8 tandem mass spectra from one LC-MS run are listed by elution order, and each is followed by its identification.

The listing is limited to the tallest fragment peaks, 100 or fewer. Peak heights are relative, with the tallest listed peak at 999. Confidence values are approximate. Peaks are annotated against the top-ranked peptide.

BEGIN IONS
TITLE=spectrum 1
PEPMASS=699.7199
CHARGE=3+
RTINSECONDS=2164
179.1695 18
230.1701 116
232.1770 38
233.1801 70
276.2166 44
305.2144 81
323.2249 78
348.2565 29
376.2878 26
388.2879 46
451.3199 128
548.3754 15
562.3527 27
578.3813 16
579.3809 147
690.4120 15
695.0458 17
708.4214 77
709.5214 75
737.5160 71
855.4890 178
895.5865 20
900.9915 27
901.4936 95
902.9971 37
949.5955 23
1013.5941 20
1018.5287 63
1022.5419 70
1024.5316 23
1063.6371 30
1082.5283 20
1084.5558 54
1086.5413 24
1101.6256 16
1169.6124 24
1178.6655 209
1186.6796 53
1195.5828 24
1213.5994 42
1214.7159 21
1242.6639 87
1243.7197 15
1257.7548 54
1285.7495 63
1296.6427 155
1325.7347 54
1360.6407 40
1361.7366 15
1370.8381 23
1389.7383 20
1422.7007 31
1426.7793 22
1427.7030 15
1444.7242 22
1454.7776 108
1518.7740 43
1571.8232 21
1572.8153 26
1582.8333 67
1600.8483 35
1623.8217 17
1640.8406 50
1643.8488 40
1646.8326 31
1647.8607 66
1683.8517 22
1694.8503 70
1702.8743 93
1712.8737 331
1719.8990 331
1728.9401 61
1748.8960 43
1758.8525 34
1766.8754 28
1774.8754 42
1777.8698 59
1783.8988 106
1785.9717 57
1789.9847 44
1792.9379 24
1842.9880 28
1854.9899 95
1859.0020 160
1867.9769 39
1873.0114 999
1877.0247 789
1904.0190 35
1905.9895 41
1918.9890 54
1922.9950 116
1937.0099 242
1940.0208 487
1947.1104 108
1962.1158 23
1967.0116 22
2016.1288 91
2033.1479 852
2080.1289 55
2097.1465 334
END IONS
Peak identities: {"451.3199": "y1", "579.3809": "y2", "708.4214": "y3", "855.4890": "y4", "1084.5558": "y6", "1213.5994": "y7", "1360.6407": "y8", "737.5160": "b1", "1013.5941": "b3", "1242.6639": "b5", "1389.7383": "b6", "1518.7740": "b7", "1646.8326": "b8", "562.3527": "y2-NH3", "690.4120": "y3-H2O", "1195.5828": "y7-H2O", "1296.6427": "y8-CH4SO", "949.5955": "b3-CH4SO", "1063.6371": "b4-CH4SO", "1178.6655": "b5-CH4SO", "1325.7347": "b6-CH4SO", "1454.7776": "b7-CH4SO", "1582.8333": "b8-CH4SO", "709.5214": "a1", "1361.7366": "a6", "2097.1465": "parent", "305.2144": "intact tag"}
Proposed peptides:
- (tmtpro)-K(tmtpro)M(ox)ENDFEQK(tmtpro) - 90%
Elemental formula: C73[13C]21H152N16[15N]6O28S
Mass error: -0.7 ppm
Share of listed intensity explained: 23%
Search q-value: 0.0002

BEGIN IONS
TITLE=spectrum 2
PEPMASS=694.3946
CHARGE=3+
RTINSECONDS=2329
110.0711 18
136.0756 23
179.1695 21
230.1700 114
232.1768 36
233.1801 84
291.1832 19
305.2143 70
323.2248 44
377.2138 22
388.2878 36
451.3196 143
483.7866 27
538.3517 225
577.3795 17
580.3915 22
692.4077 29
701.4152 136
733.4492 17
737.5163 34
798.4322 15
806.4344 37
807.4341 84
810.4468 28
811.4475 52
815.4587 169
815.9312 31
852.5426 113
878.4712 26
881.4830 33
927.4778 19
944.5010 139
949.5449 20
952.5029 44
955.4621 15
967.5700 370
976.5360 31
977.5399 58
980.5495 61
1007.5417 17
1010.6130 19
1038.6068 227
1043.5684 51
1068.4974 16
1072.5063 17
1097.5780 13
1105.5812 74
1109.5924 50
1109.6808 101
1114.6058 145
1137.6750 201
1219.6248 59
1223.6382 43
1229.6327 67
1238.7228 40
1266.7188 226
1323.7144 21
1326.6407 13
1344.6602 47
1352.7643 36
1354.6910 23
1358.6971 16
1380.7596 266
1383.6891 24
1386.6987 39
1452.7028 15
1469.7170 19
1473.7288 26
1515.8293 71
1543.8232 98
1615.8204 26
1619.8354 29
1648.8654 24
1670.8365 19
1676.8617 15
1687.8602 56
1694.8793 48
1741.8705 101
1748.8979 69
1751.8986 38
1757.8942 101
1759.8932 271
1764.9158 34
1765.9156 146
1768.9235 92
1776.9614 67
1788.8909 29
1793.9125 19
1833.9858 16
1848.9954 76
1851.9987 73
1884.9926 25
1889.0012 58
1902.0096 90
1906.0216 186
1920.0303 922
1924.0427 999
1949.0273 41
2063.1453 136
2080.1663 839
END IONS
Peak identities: {"451.3196": "y1", "538.3517": "y2", "701.4152": "y3", "815.4587": "y4", "944.5010": "y5", "1043.5684": "y6", "1114.6058": "y7", "1229.6327": "y8", "1344.6602": "y9", "737.5163": "b1", "852.5426": "b2", "967.5700": "b3", "1038.6068": "b4", "1137.6750": "b5", "1266.7188": "b6", "1380.7596": "b7", "1543.8232": "b8", "815.9312": "b9++", "798.4322": "y4-NH3", "927.4778": "y5-NH3", "1097.5780": "y7-NH3", "1326.6407": "y9-H2O", "1010.6130": "a4", "1109.6808": "a5", "1238.7228": "a6", "1352.7643": "a7", "1515.8293": "a8", "136.0756": "imm Y", "305.2143": "intact tag"}
Proposed peptides:
- (tmtpro)-K(tmtpro)DDAVENYSK(tmtpro) - 99%
Elemental formula: C73[13C]21H152N16[15N]6O29
Mass error: -0.1 ppm
Share of listed intensity explained: 34%
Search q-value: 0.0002
Organism: Rattus norvegicus

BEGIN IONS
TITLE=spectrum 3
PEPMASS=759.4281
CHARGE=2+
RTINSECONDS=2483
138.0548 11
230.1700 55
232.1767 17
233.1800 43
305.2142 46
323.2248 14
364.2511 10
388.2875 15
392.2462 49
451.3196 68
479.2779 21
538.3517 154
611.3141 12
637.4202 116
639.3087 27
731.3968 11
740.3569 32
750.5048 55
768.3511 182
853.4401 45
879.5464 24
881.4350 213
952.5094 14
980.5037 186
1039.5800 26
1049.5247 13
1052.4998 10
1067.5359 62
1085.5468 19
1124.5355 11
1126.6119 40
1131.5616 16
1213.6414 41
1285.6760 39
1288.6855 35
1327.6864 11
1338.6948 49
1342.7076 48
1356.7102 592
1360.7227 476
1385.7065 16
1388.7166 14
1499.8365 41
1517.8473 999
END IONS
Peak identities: {"451.3196": "y1", "538.3517": "y2", "637.4202": "y3", "750.5048": "y4", "879.5464": "y5", "1039.5800": "y6", "1126.6119": "y7", "392.2462": "b1", "479.2779": "b2", "639.3087": "b3", "768.3511": "b4", "881.4350": "b5", "980.5037": "b6", "1067.5359": "b7", "1049.5247": "b7-H2O", "364.2511": "a1", "611.3141": "a3", "740.3569": "a4", "853.4401": "a5", "952.5094": "a6", "1517.8473": "parent", "305.2142": "intact tag"}
Proposed peptides:
- (tmtpro)-SSC(cam)EIVSK(tmtpro) - 99%
Elemental formula: C52[13C]14H114N12[15N]4O21S
Mass error: +0.0 ppm
Share of listed intensity explained: 60%
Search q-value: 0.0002

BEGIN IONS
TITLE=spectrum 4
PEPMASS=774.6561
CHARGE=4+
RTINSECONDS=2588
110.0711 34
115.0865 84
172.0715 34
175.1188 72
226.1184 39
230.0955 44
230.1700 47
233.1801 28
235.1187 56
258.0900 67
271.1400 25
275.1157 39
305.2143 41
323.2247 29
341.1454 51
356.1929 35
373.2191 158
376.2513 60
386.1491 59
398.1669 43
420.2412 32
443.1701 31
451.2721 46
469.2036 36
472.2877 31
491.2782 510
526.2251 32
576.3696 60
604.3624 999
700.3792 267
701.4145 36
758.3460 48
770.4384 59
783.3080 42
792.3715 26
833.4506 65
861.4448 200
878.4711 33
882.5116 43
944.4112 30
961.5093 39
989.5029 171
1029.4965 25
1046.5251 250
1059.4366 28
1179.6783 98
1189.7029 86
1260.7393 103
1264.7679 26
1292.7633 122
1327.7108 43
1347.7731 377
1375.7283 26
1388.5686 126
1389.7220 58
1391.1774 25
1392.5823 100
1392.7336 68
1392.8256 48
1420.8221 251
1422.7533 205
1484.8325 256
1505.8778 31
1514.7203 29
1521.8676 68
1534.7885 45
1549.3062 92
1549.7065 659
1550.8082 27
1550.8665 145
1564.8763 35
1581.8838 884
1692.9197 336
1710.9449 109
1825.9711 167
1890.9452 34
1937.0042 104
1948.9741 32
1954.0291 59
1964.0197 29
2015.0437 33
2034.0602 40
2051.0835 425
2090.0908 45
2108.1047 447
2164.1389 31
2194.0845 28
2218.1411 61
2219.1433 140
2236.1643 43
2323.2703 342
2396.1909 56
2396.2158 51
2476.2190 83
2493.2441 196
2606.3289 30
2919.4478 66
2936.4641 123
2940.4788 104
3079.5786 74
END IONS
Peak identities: {"175.1188": "y1", "373.2191": "y3", "472.2877": "y4", "700.3792": "y6", "1189.7029": "y8", "1260.7393": "y9", "1347.7731": "y10", "1484.8325": "y11", "1581.8838": "y12", "376.2513": "b1", "491.2782": "b2", "604.3624": "b3", "701.4145": "b4", "861.4448": "b5", "989.5029": "b6", "1046.5251": "b7", "1514.7203": "b11", "2396.2158": "b17", "356.1929": "y3-NH3", "1692.9197": "y13-NH3", "2090.0908": "y17-NH3", "2218.1411": "y18-NH3", "1029.4965": "b7-NH3", "2606.3289": "b19-H2O", "576.3696": "a3", "833.4506": "a5", "961.5093": "a6", "226.1184": "internal PQ", "230.0955": "internal PC(cam)-CO", "235.1187": "internal PH", "258.0900": "internal PC(cam)", "341.1454": "internal PQD", "386.1491": "internal PC(cam)Q", "398.1669": "internal GPQD", "443.1701": "internal PC(cam)QG", "469.2036": "internal PQDQ", "882.5116": "internal PHSAGK(tmtpro)", "110.0711": "imm H", "305.2143": "intact tag", "2219.1433": "y18-NH3 M+1"}
Proposed peptides:
- (tmtpro)-ADLPC(cam)QGPQDQPHSAGK(tmtpro)PMVPTR - 99%
Elemental formula: C120[13C]14H217N35[15N]4O40S2
Mass error: +0.5 ppm
Share of listed intensity explained: 51%
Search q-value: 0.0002
Organism: Rattus norvegicus
Probably mixed in: (tmtpro)-ADDADEFGYSR [z=2] - y6 758.3460, b5 792.3715, y8 944.4112, y9 1059.4366

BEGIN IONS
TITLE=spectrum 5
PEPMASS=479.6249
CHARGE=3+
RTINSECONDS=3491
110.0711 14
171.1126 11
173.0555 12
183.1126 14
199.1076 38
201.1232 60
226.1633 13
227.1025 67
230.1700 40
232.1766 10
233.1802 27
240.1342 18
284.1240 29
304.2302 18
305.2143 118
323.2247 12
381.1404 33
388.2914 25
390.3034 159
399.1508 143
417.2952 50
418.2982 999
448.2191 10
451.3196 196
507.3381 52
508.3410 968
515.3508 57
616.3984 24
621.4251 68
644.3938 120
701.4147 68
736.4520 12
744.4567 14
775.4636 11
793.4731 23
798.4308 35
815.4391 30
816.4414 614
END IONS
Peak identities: {"451.3196": "y1", "226.1633": "y1++", "508.3410": "y2", "621.4251": "y3", "736.4520": "y4", "793.4731": "y5", "418.2982": "b1", "515.3508": "b2", "644.3938": "b3", "701.4147": "b4", "816.4414": "b5", "775.4636": "y5-H2O", "798.4308": "b5-H2O", "390.3034": "a1", "616.3984": "a3", "171.1126": "internal LG", "173.0555": "internal GD", "199.1076": "internal PE-CO", "227.1025": "internal PE", "284.1240": "internal PEG", "399.1508": "internal PEGD", "305.2143": "intact tag"}
Proposed peptides:
- (tmtpro)-LPEGDLGK(tmtpro) - 99%
Elemental formula: C52[13C]14H111N11[15N]4O19
Mass error: -0.2 ppm
Share of listed intensity explained: 90%
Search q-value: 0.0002

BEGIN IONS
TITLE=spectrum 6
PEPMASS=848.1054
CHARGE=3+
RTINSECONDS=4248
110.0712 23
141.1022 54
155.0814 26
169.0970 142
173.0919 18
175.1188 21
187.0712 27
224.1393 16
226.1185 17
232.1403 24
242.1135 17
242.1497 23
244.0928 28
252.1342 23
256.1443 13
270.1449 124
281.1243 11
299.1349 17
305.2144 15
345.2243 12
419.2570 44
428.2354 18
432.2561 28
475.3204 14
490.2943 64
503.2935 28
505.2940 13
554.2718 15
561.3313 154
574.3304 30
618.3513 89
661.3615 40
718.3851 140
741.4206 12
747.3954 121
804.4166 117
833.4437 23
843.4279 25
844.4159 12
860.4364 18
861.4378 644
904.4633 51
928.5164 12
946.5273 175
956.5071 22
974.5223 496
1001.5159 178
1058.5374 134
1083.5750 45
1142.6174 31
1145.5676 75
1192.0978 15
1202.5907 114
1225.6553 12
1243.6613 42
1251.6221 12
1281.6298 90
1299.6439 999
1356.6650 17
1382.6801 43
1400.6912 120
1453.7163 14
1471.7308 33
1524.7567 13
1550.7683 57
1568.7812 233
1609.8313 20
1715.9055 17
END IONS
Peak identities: {"175.1188": "y1", "232.1403": "y2", "345.2243": "y3", "432.2561": "y4", "503.2935": "y5", "574.3304": "y6", "661.3615": "y7", "718.3851": "y8", "904.4633": "y9", "1001.5159": "y10", "1058.5374": "y11", "1145.5676": "y12", "1202.5907": "y13", "1299.6439": "y14", "1400.6912": "y15", "1471.7308": "y16", "1568.7812": "y17", "419.2570": "b1", "490.2943": "b2", "561.3313": "b3", "618.3513": "b4", "747.3954": "b5", "804.4166": "b6", "861.4378": "b7", "974.5223": "b8", "1142.6174": "b10", "1243.6613": "b11", "1281.6298": "y14-H2O", "1382.6801": "y15-H2O", "1453.7163": "y16-H2O", "1550.7683": "y17-H2O", "843.4279": "b7-H2O", "844.4159": "b7-NH3", "956.5071": "b8-H2O", "1225.6553": "b11-H2O", "1524.7567": "b15-NH3", "833.4437": "a7", "946.5273": "a8", "141.1022": "internal PA-CO", "155.0814": "internal PG", "169.0970": "internal PA", "173.0919": "internal AT", "187.0712": "internal GE", "242.1135": "internal PGS", "244.0928": "internal GEG", "252.1342": "internal PAT-H2O", "270.1449": "internal PAT", "299.1349": "internal PGSG", "305.2144": "intact tag"}
Proposed peptides:
- (tmtpro)-NAAGEGGLPATPGSGPWGSAASLGR - 99%
Elemental formula: C103[13C]7H173N31[15N]2O36
Mass error: +1.9 ppm
Share of listed intensity explained: 94%
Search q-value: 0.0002
Organism: Rattus norvegicus

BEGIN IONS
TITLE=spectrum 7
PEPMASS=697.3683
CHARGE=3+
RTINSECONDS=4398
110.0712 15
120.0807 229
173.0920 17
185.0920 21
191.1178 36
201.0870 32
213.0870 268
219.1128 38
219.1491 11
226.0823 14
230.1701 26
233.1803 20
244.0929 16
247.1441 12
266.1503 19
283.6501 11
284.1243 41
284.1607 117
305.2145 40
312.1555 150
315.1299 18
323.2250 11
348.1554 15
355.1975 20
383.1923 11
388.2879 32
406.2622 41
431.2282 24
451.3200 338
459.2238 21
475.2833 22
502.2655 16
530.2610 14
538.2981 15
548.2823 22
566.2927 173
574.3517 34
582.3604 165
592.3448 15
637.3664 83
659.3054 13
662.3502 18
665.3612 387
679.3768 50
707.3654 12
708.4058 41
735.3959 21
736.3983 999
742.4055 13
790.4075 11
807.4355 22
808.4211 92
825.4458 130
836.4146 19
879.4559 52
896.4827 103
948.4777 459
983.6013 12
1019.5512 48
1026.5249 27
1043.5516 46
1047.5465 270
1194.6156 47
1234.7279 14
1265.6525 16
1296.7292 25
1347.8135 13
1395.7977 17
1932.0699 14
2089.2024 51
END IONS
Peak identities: {"451.3200": "y1", "582.3604": "y2", "825.4458": "y4", "896.4827": "y5", "1043.5516": "y6", "406.2622": "b1", "566.2927": "b2", "665.3612": "b3", "736.3983": "b4", "948.4777": "b6", "1047.5465": "b7", "1194.6156": "b8", "1265.6525": "b9", "679.3768": "y3-NH3", "807.4355": "y4-H2O", "808.4211": "y4-NH3", "879.4559": "y5-NH3", "1026.5249": "y6-NH3", "548.2823": "b2-H2O", "538.2981": "a2", "637.3664": "a3", "708.4058": "a4", "1019.5512": "a7", "173.0920": "internal AE-CO", "185.0920": "internal PD-CO", "191.1178": "internal FA-CO", "201.0870": "internal AE", "213.0870": "internal PD", "219.1128": "internal FA", "219.1491": "internal VF-CO", "226.0823": "internal EN-H2O", "244.0929": "internal EN", "247.1441": "internal VF", "284.1243": "internal APD", "312.1555": "internal PDV", "315.1299": "internal AEN", "348.1554": "internal FAE", "383.1923": "internal VAPD", "459.2238": "internal PDVF", "530.2610": "internal PDVFA", "659.3054": "internal PDVFAE", "120.0807": "imm F", "305.2145": "intact tag"}
Proposed peptides:
- (tmtpro)-TC(cam)VAPDVFAENMK(tmtpro) - 99%
Elemental formula: C79[13C]14H150N18[15N]4O27S2
Mass error: -0.1 ppm
Share of listed intensity explained: 88%
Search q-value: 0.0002
Organism: Rattus norvegicus

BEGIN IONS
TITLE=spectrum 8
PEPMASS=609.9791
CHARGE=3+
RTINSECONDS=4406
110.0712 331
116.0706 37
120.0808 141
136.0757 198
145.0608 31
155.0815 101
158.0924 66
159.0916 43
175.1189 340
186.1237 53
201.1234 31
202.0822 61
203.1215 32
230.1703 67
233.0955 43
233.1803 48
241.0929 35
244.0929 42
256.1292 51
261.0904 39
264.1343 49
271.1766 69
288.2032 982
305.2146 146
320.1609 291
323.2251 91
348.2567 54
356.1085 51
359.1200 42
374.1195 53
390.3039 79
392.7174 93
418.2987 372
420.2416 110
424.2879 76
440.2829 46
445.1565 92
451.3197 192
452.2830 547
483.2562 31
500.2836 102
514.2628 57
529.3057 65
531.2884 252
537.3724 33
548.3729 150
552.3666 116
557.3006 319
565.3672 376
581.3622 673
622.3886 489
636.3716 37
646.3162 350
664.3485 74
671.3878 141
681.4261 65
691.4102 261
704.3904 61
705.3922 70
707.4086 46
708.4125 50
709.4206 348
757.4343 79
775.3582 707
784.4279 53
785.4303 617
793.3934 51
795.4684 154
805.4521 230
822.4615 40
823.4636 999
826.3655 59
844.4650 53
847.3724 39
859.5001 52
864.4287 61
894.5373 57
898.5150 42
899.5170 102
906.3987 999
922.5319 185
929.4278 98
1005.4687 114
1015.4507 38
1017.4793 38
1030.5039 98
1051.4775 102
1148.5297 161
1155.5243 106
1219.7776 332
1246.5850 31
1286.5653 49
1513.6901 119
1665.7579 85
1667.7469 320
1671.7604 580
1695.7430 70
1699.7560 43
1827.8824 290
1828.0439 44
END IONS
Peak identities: {"175.1189": "y1", "288.2032": "y2", "531.2884": "y4", "646.3162": "y5", "775.3582": "y6", "906.3987": "y7", "1005.4687": "y8", "452.2830": "b1", "565.3672": "b2", "622.3886": "b3", "709.4206": "b4", "823.4636": "b5", "922.5319": "b6", "158.0924": "y1-NH3", "271.1766": "y2-NH3", "514.2628": "y4-NH3", "691.4102": "b4-H2O", "805.4521": "b5-H2O", "424.2879": "a1", "537.3724": "a2", "681.4261": "a4", "795.4684": "a5", "894.5373": "a6", "145.0608": "internal GS", "202.0822": "internal SN", "233.0955": "internal ME-CO", "244.0929": "internal DQ", "261.0904": "internal ME", "359.1200": "internal DQD", "120.0808": "imm F", "305.2146": "intact tag"}
Proposed peptides:
- (tmtpro)-FLGSNVMEDQDLR - 99%
Elemental formula: C72[13C]7H127N19[15N]2O26S
Mass error: -0.1 ppm
Share of listed intensity explained: 50%
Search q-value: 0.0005
Organism: Rattus norvegicus

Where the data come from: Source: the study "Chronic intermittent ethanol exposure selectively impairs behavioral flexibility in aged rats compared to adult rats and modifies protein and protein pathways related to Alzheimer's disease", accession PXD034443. Organism: Rattus norvegicus. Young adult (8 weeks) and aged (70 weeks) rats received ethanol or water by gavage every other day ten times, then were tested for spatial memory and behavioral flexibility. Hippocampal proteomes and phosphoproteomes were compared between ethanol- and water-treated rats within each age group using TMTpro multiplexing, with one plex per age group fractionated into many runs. The sample: material: hippocampus; time: aged (70 weeks old at start); tmt mix: ethanol gavage and water gavage rats; fraction: 1. For digestion, trypsin was used. Measured on Q Exactive HF.